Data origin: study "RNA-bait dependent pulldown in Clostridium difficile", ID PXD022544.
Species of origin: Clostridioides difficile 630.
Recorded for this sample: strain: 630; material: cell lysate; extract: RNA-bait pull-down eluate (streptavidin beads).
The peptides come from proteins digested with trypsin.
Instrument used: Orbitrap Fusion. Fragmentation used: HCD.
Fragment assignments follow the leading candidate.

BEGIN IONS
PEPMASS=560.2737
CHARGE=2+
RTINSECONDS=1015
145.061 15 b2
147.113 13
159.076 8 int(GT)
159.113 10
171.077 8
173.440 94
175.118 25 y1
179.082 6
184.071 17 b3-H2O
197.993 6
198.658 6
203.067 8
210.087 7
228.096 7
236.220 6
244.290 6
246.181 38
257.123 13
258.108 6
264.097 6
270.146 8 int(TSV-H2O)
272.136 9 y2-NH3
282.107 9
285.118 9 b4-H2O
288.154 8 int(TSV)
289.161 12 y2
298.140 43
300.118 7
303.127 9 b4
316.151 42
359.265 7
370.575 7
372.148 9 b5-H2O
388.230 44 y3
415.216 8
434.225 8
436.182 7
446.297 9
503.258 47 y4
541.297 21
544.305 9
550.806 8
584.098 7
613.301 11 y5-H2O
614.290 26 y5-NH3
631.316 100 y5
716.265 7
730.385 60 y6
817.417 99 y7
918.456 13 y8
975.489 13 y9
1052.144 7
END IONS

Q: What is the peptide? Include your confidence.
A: GSGTSVQDVNR, 0.99